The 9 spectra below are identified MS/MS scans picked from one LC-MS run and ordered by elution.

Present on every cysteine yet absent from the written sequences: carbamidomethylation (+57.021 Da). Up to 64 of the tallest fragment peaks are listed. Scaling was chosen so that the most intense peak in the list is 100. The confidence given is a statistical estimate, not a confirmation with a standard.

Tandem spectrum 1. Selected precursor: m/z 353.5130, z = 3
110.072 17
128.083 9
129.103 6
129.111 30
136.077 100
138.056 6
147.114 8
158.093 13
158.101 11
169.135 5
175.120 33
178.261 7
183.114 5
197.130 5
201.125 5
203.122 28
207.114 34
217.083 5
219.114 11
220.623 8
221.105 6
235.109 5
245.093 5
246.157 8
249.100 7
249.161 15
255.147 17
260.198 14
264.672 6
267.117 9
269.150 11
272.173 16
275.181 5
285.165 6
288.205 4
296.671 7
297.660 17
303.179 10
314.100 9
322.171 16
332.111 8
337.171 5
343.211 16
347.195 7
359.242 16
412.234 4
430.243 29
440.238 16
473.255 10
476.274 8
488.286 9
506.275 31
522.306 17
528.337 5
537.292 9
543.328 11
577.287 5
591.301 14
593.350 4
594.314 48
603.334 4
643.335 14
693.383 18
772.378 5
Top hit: AYMVGPHQR [very likely]; else AFM(ox)VGPHQR [long shot]
Another sequence also explains some of the peaks.
Mods: none; Theoretical neutral mass: 1057.5127 Da; Explained intensity: 41%; Bond coverage: 7 of 8; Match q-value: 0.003; Precursor neutral mass: 1057.517 Da
Fragment annotation (best match):
110.072 17 imm(H)
128.083 9 none
129.103 6 none
129.111 30 none
136.077 100 imm(Y)
138.056 6 none
147.114 8 none
158.093 13 y1-NH3
158.101 11 none
169.135 5 none
175.120 33 y1
178.261 7 none
183.114 5 none
197.130 5 none
201.125 5 none
203.122 28 none
207.114 34 a2
217.083 5 none
219.114 11 none
220.623 8 y3²⁺
221.105 6 none
235.109 5 b2
245.093 5 none
246.157 8 none
249.100 7 none
249.161 15 none
255.147 17 none
260.198 14 none
264.672 6 none
267.117 9 none
269.150 11 y4²⁺
272.173 16 none
275.181 5 none
285.165 6 none
288.205 4 none
296.671 7 none
297.660 17 y5²⁺
303.179 10 y2
314.100 9 none
322.171 16 none
332.111 8 none
337.171 5 none
343.211 16 none
347.195 7 y6²⁺
359.242 16 none
412.234 4 none
430.243 29 none
440.238 16 y3
473.255 10 none
476.274 8 none
488.286 9 none
506.275 31 none
522.306 17 none
528.337 5 none
537.292 9 y4
543.328 11 none
577.287 5 y5-NH3
591.301 14 none
593.350 4 none
594.314 48 y5
603.334 4 none
643.335 14 none
693.383 18 y6
772.378 5 none

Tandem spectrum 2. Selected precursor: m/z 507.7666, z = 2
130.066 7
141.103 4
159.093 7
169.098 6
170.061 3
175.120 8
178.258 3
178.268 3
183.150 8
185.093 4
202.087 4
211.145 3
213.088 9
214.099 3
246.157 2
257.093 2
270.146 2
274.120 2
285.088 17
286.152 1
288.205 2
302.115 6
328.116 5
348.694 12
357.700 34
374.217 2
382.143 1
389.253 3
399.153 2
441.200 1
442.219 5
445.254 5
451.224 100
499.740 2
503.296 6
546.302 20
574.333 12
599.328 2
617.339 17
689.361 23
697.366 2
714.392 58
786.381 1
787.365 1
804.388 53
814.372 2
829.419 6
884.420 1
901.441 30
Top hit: LPDDANTIR [near certain]
Mods: none; Theoretical neutral mass: 1013.5142 Da; Explained intensity: 55%; Bond coverage: 8 of 8; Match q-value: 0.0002; Precursor neutral mass: 1013.519 Da
Fragment annotation:
130.066 7 none
141.103 4 none
159.093 7 none
169.098 6 none
170.061 3 none
175.120 8 y1
178.258 3 none
178.268 3 none
183.150 8 a2
185.093 4 int PD-CO
202.087 4 none
211.145 3 b2
213.088 9 int PD
214.099 3 none
246.157 2 none
257.093 2 none
270.146 2 none
274.120 2 none
285.088 17 none
286.152 1 none
288.205 2 y2
302.115 6 none
328.116 5 int PDD
348.694 12 none
357.700 34 none
374.217 2 none
382.143 1 none
389.253 3 y3
399.153 2 int PDDA
441.200 1 b4
442.219 5 y8-H2O²⁺
445.254 5 none
451.224 100 y8²⁺
499.740 2 none
503.296 6 y4
546.302 20 none
574.333 12 y5
599.328 2 none
617.339 17 none
689.361 23 y6
697.366 2 none
714.392 58 none
786.381 1 y7-H2O
787.365 1 y7-NH3
804.388 53 y7
814.372 2 none
829.419 6 none
884.420 1 y8-NH3
901.441 30 y8

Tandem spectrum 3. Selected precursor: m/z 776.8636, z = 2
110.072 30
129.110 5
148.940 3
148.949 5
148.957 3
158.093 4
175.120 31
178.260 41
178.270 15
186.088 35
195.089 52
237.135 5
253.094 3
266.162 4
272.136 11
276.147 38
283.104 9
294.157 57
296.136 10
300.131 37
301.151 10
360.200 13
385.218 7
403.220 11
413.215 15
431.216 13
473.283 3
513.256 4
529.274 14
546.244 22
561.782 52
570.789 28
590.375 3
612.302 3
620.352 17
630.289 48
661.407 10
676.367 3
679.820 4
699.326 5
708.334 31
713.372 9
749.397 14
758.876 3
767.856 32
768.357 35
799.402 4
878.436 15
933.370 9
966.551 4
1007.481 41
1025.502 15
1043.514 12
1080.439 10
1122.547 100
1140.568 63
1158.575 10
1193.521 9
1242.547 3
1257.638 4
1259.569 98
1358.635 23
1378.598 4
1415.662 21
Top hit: HGVHDEEEFLGQR [near certain]
Mods: none; Theoretical neutral mass: 1551.7066 Da; Explained intensity: 59%; Bond coverage: 11 of 12; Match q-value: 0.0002; Precursor neutral mass: 1551.713 Da
Fragment annotation:
110.072 30 imm(H)
129.110 5 none
148.940 3 none
148.949 5 none
148.957 3 none
158.093 4 y1-NH3
175.120 31 y1
178.260 41 none
178.270 15 none
186.088 35 int GQ
195.089 52 b2
237.135 5 int VH
253.094 3 int HD
266.162 4 a3
272.136 11 none
276.147 38 b3-H2O
283.104 9 none
294.157 57 b3
296.136 10 none
300.131 37 none
301.151 10 none
360.200 13 y3
385.218 7 none
403.220 11 a4
413.215 15 none
431.216 13 b4
473.283 3 y4
513.256 4 none
529.274 14 none
546.244 22 b5
561.782 52 none
570.789 28 none
590.375 3 none
612.302 3 none
620.352 17 y5
630.289 48 y10²⁺
661.407 10 none
676.367 3 none
679.820 4 y11²⁺
699.326 5 y12-H2O²⁺
708.334 31 y12²⁺
713.372 9 none
749.397 14 y6
758.876 3 none
767.856 32 precursor-H2O²⁺
768.357 35 precursor-NH3²⁺
799.402 4 none
878.436 15 y7
933.370 9 b8
966.551 4 none
1007.481 41 y8
1025.502 15 none
1043.514 12 none
1080.439 10 b9
1122.547 100 none
1140.568 63 none
1158.575 10 none
1193.521 9 b10
1242.547 3 y10-NH3
1257.638 4 none
1259.569 98 y10
1358.635 23 y11
1378.598 4 b12
1415.662 21 y12

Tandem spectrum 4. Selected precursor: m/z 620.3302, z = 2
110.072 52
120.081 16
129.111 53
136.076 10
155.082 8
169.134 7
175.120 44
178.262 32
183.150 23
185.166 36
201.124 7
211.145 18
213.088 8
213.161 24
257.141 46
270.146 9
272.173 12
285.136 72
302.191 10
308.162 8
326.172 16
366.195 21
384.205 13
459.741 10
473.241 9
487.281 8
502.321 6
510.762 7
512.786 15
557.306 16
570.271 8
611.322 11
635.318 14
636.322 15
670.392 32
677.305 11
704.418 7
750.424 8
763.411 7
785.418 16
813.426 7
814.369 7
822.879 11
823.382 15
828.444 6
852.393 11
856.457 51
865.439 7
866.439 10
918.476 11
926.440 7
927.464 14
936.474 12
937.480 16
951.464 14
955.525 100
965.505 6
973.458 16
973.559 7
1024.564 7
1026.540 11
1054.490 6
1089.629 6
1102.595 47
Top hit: HFVADIGPVER [near certain]
Mods: none; Theoretical neutral mass: 1238.6408 Da; Explained intensity: 50%; Bond coverage: 7 of 10; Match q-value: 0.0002; Precursor neutral mass: 1238.646 Da
Fragment annotation:
110.072 52 imm(H)
120.081 16 imm(F)
129.111 53 none
136.076 10 none
155.082 8 int GP
169.134 7 none
175.120 44 y1
178.262 32 none
183.150 23 none
185.166 36 none
201.124 7 none
211.145 18 none
213.088 8 none
213.161 24 none
257.141 46 a2
270.146 9 none
272.173 12 none
285.136 72 b2
302.191 10 none
308.162 8 int PVE-H2O
326.172 16 int PVE
366.195 21 b3-H2O
384.205 13 b3
459.741 10 none
473.241 9 none
487.281 8 none
502.321 6 none
510.762 7 none
512.786 15 none
557.306 16 y5
570.271 8 b5
611.322 11 precursor-H2O²⁺
635.318 14 none
636.322 15 none
670.392 32 y6
677.305 11 none
704.418 7 none
750.424 8 none
763.411 7 none
785.418 16 y7
813.426 7 none
814.369 7 none
822.879 11 none
823.382 15 none
828.444 6 none
852.393 11 none
856.457 51 y8
865.439 7 none
866.439 10 none
918.476 11 none
926.440 7 none
927.464 14 none
936.474 12 none
937.480 16 none
951.464 14 none
955.525 100 y9
965.505 6 none
973.458 16 none
973.559 7 none
1024.564 7 none
1026.540 11 none
1054.490 6 none
1089.629 6 none
1102.595 47 y10

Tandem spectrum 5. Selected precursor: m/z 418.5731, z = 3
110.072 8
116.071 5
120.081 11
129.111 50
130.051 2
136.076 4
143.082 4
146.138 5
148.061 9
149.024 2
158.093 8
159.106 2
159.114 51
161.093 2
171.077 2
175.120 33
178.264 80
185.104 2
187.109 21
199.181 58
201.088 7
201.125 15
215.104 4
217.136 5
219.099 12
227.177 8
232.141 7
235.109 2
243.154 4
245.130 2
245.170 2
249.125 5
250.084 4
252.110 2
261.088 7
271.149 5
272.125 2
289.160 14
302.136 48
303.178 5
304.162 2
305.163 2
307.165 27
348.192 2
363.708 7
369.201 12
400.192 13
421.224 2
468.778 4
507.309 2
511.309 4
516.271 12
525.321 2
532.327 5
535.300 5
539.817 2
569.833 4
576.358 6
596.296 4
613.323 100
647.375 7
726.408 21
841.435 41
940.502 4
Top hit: LISVDLPFHGR [near certain]
Mods: none; Theoretical neutral mass: 1252.6928 Da; Explained intensity: 63%; Bond coverage: 9 of 10; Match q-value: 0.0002; Precursor neutral mass: 1252.697 Da
Fragment annotation:
110.072 8 imm(H)
116.071 5 none
120.081 11 imm(F)
129.111 50 none
130.051 2 none
136.076 4 none
143.082 4 none
146.138 5 none
148.061 9 none
149.024 2 none
158.093 8 y1-NH3
159.106 2 none
159.114 51 int SV-CO
161.093 2 none
171.077 2 none
175.120 33 y1
178.264 80 none
185.104 2 y3²⁺
187.109 21 int SV
199.181 58 a2
201.088 7 none
201.125 15 int IS
215.104 4 int VD
217.136 5 int PF-CO
219.099 12 none
227.177 8 b2
232.141 7 y2
235.109 2 none
243.154 4 none
245.130 2 int PF
245.170 2 none
249.125 5 none
250.084 4 none
252.110 2 none
261.088 7 none
271.149 5 none
272.125 2 none
289.160 14 none
302.136 48 int SVD
303.178 5 none
304.162 2 none
305.163 2 none
307.165 27 y5²⁺
348.192 2 none
363.708 7 y6²⁺
369.201 12 y3
400.192 13 none
421.224 2 y7²⁺
468.778 4 none
507.309 2 none
511.309 4 none
516.271 12 y4
525.321 2 none
532.327 5 none
535.300 5 none
539.817 2 none
569.833 4 none
576.358 6 none
596.296 4 y5-NH3
613.323 100 y5
647.375 7 none
726.408 21 y6
841.435 41 y7
940.502 4 y8

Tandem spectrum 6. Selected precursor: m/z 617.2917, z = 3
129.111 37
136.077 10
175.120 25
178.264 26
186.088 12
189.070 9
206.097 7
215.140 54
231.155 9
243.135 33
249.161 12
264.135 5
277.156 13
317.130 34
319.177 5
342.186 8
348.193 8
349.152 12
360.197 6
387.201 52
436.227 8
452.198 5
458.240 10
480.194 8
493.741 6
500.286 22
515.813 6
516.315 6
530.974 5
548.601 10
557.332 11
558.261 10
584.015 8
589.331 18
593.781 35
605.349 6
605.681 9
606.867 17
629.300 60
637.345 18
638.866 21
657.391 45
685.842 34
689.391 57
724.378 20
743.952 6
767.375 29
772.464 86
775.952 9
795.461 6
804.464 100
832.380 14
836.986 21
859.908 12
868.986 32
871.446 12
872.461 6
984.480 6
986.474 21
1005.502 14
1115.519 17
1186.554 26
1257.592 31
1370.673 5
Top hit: MGQYLAAEDFSHLPDR [near certain]
Mods: none; Theoretical neutral mass: 1848.8465 Da; Explained intensity: 42%; Bond coverage: 14 of 15; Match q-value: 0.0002; Precursor neutral mass: 1848.853 Da
Fragment annotation:
129.111 37 none
136.077 10 imm(Y)
175.120 25 y1
178.264 26 none
186.088 12 none
189.070 9 b2
206.097 7 none
215.140 54 none
231.155 9 none
243.135 33 none
249.161 12 none
264.135 5 none
277.156 13 none
317.130 34 b3
319.177 5 y5²⁺
342.186 8 none
348.193 8 int YLA
349.152 12 int GQY
360.197 6 none
387.201 52 y3
436.227 8 y7²⁺
452.198 5 a4
458.240 10 none
480.194 8 b4
493.741 6 y8²⁺
500.286 22 y4
515.813 6 none
516.315 6 none
530.974 5 none
548.601 10 none
557.332 11 none
558.261 10 y9²⁺
584.015 8 none
589.331 18 none
593.781 35 y10²⁺
605.349 6 none
605.681 9 none
606.867 17 none
629.300 60 y11²⁺
637.345 18 y5
638.866 21 none
657.391 45 none
685.842 34 y12²⁺
689.391 57 none
724.378 20 y6
743.952 6 none
767.375 29 y13²⁺
772.464 86 none
775.952 9 none
795.461 6 none
804.464 100 none
832.380 14 none
836.986 21 none
859.908 12 y15²⁺
868.986 32 none
871.446 12 y7
872.461 6 none
984.480 6 none
986.474 21 y8
1005.502 14 none
1115.519 17 y9
1186.554 26 y10
1257.592 31 y11
1370.673 5 y12

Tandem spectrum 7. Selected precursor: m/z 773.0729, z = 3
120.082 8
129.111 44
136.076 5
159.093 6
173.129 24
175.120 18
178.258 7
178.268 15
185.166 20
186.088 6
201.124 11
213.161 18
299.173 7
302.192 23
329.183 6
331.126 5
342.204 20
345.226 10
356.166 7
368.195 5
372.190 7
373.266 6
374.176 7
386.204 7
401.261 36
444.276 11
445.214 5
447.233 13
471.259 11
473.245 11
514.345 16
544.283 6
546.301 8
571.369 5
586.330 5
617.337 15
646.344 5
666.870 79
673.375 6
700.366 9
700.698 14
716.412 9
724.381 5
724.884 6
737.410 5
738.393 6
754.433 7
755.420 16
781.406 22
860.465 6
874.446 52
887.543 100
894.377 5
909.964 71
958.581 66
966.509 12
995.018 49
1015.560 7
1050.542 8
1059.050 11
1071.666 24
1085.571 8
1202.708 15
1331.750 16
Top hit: SLQGLAWNDPIIETYRDAVR [near certain]
Mods: none; Theoretical neutral mass: 2316.1862 Da; Explained intensity: 39%; Bond coverage: 10 of 19; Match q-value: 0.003; Precursor neutral mass: 2316.197 Da
Fragment annotation:
120.082 8 none
129.111 44 none
136.076 5 imm(Y)
159.093 6 imm(W)
173.129 24 a2
175.120 18 y1
178.258 7 none
178.268 15 none
185.166 20 none
186.088 6 none
201.124 11 b2
213.161 18 none
299.173 7 int LQG
302.192 23 none
329.183 6 b3
331.126 5 none
342.204 20 none
345.226 10 y3
356.166 7 none
368.195 5 b4-H2O
372.190 7 none
373.266 6 none
374.176 7 none
386.204 7 b4
401.261 36 none
444.276 11 none
445.214 5 none
447.233 13 none
471.259 11 none
473.245 11 none
514.345 16 none
544.283 6 none
546.301 8 none
571.369 5 none
586.330 5 none
617.337 15 none
646.344 5 none
666.870 79 y11²⁺
673.375 6 none
700.366 9 none
700.698 14 none
716.412 9 none
724.381 5 y12²⁺
724.884 6 y12²⁺ M+1
737.410 5 none
738.393 6 b7-H2O
754.433 7 none
755.420 16 none
781.406 22 y13²⁺
860.465 6 none
874.446 52 y14²⁺
887.543 100 none
894.377 5 none
909.964 71 y15²⁺
958.581 66 none
966.509 12 y16²⁺
995.018 49 y17²⁺
1015.560 7 none
1050.542 8 y18-NH3²⁺
1059.050 11 y18²⁺
1071.666 24 none
1085.571 8 none
1202.708 15 none
1331.750 16 none

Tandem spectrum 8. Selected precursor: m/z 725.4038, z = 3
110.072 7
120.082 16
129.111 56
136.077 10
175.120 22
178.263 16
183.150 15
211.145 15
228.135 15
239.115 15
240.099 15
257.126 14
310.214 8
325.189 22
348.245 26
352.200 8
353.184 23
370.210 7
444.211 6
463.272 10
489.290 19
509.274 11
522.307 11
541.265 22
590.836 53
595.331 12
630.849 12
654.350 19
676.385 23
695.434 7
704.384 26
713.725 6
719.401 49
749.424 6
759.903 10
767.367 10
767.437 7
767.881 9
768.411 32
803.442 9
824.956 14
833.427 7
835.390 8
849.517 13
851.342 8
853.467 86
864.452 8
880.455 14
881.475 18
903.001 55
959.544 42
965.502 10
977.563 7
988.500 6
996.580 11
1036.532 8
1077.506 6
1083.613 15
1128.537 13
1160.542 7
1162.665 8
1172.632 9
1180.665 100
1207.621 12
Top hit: QQIVGLQFAPDFVGRPFVR [near certain]
Mods: none; Theoretical neutral mass: 2173.1796 Da; Explained intensity: 43%; Bond coverage: 10 of 18; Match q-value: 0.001; Precursor neutral mass: 2173.190 Da
Fragment annotation:
110.072 7 none
120.082 16 imm(F)
129.111 56 none
136.077 10 none
175.120 22 y1
178.263 16 none
183.150 15 none
211.145 15 none
228.135 15 none
239.115 15 b2-H2O
240.099 15 b2-NH3
257.126 14 b2
310.214 8 none
325.189 22 none
348.245 26 none
352.200 8 b3-H2O
353.184 23 b3-NH3
370.210 7 b3
444.211 6 none
463.272 10 none
489.290 19 y8²⁺
509.274 11 b5-NH3
522.307 11 none
541.265 22 none
590.836 53 none
595.331 12 y10²⁺
630.849 12 y11²⁺
654.350 19 none
676.385 23 none
695.434 7 none
704.384 26 y12²⁺
713.725 6 none
719.401 49 precursor-H2O³⁺
749.424 6 none
759.903 10 y13-NH3²⁺
767.367 10 none
767.437 7 none
767.881 9 none
768.411 32 y13²⁺
803.442 9 none
824.956 14 y14²⁺
833.427 7 none
835.390 8 none
849.517 13 none
851.342 8 none
853.467 86 y15²⁺
864.452 8 none
880.455 14 none
881.475 18 none
903.001 55 y16²⁺
959.544 42 y17²⁺
965.502 10 none
977.563 7 none
988.500 6 none
996.580 11 none
1036.532 8 none
1077.506 6 none
1083.613 15 none
1128.537 13 none
1160.542 7 none
1162.665 8 none
1172.632 9 y10-NH3
1180.665 100 none
1207.621 12 none

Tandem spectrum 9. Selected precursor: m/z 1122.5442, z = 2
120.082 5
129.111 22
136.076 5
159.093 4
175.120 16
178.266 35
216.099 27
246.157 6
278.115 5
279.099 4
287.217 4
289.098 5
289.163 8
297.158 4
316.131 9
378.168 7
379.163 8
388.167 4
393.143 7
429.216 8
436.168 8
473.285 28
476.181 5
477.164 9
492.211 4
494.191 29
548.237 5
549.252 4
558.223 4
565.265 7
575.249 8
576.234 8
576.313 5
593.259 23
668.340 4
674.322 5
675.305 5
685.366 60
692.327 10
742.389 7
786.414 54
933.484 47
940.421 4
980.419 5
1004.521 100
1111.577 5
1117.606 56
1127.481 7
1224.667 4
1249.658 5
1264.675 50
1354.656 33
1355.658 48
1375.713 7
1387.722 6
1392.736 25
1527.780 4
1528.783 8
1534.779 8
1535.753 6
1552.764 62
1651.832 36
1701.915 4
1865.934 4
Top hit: TNYDVVCQFIAFTPDQVAR [near certain]
Mods: only the fixed ones; Theoretical neutral mass: 2243.0681 Da; Explained intensity: 75%; Bond coverage: 15 of 18; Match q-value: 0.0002; Precursor neutral mass: 2243.074 Da
Fragment annotation:
120.082 5 imm(F)
129.111 22 none
136.076 5 imm(Y)
159.093 4 none
175.120 16 y1
178.266 35 none
216.099 27 b2
246.157 6 y2
278.115 5 int NY
279.099 4 int YD
287.217 4 none
289.098 5 int CQ
289.163 8 none
297.158 4 none
316.131 9 none
378.168 7 int YDV
379.163 8 b3
388.167 4 int VCQ
393.143 7 int NYD
429.216 8 none
436.168 8 int CQF
473.285 28 y4
476.181 5 b4-H2O
477.164 9 b4-NH3
492.211 4 int NYDV
494.191 29 b4
548.237 5 none
549.252 4 int CQFI
558.223 4 none
565.265 7 a5
575.249 8 b5-H2O
576.234 8 b5-NH3
576.313 5 none
593.259 23 b5
668.340 4 y6-NH3
674.322 5 b6-H2O
675.305 5 b6-NH3
685.366 60 y6
692.327 10 b6
742.389 7 none
786.414 54 y7
933.484 47 y8
940.421 4 none
980.419 5 b8
1004.521 100 y9
1111.577 5 none
1117.606 56 y10
1127.481 7 b9
1224.667 4 none
1249.658 5 none
1264.675 50 y11
1354.656 33 none
1355.658 48 none
1375.713 7 y12-NH3
1387.722 6 none
1392.736 25 y12
1527.780 4 none
1528.783 8 none
1534.779 8 none
1535.753 6 none
1552.764 62 y13
1651.832 36 y14
1701.915 4 none
1865.934 4 y16

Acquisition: The sample was taken from Rhizobium etli CFN 42. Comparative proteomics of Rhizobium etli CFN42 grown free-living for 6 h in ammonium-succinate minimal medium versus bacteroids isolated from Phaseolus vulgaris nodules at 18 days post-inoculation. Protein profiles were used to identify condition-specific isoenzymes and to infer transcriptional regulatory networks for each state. Experimental condition: strain: CFN42; material: bacteroids from root nodules; setting: symbiosis with Phaseolus vulgaris; time: 18 days post-inoculation. Proteolysis was carried out with trypsin. Peptides were fragmented with HCD and the spectra were recorded on LTQ.